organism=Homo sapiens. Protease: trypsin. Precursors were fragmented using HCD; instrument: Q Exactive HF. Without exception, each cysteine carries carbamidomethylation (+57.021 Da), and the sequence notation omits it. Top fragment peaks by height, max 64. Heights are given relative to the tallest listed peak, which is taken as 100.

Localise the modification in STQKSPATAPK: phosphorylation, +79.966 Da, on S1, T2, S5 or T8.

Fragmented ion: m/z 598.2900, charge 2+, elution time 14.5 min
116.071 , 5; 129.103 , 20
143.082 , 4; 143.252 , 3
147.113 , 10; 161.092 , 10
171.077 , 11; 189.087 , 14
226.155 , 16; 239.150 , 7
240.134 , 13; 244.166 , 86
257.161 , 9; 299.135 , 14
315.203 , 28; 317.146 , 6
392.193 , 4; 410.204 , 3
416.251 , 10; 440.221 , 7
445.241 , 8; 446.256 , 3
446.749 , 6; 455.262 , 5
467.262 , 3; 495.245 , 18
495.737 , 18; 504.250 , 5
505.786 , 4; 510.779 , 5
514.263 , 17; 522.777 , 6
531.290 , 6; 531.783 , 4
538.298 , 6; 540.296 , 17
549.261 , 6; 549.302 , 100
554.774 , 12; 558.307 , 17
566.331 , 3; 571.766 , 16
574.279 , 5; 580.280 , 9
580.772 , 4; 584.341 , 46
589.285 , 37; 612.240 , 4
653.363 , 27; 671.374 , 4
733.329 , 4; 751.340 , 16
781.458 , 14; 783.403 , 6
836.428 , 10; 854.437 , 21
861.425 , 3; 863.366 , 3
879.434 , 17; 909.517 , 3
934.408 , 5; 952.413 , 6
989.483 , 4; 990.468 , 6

With the modification on S5 there is a fit to b2 at 189.087, y7 at 751.340 and y8 at 879.434; with it on T2 there is not. Ion(s) y4 at 416.251, y6 at 584.341 and b5 at 612.240: match for S5, no match for T8. Localization to S5 is in line with b2 at 189.087, y7 at 751.340 and y8 at 879.434; localization to S1 is not. So it is S5: STQKS(+79.97)PATAPK.

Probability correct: 99%
Marked peaks:
m/z 549.30: p-H3PO4++
m/z 244.17: y2
m/z 584.34: y6
m/z 589.29: p-H2O++
m/z 315.20: y3
m/z 653.36: y7-H3PO4
m/z 854.44: b9-H3PO4
m/z 129.10: y1-H2O
m/z 495.25: y9-H2O++
m/z 495.74: y9-NH3++
m/z 879.43: y8
m/z 514.26: b5-H3PO4
m/z 226.16: y2-H2O
m/z 751.34: y7
m/z 781.46: y8-H3PO4
m/z 299.14: b3-H2O
m/z 189.09: b2
m/z 554.77: y10++
m/z 171.08: b2-H2O
m/z 161.09: a2
m/z 416.25: y4
m/z 147.11: y1
m/z 257.16: internal QK
m/z 445.24: b4
m/z 440.22: y8++
m/z 952.41: b9
m/z 317.15: b3
m/z 990.47: y9-NH3
m/z 783.40: b8-H3PO4
m/z 455.26: y9-H3PO4++
m/z 934.41: b9-H2O
m/z 504.25: y9++
m/z 733.33: y7-H2O
m/z 505.79: y10-H3PO4++
m/z 989.48: y9-H2O
m/z 612.24: b5
m/z 566.33: y6-H2O
m/z 861.43: y8-H2O
m/z 863.37: b8-H2O
m/z 909.52: y9-H3PO4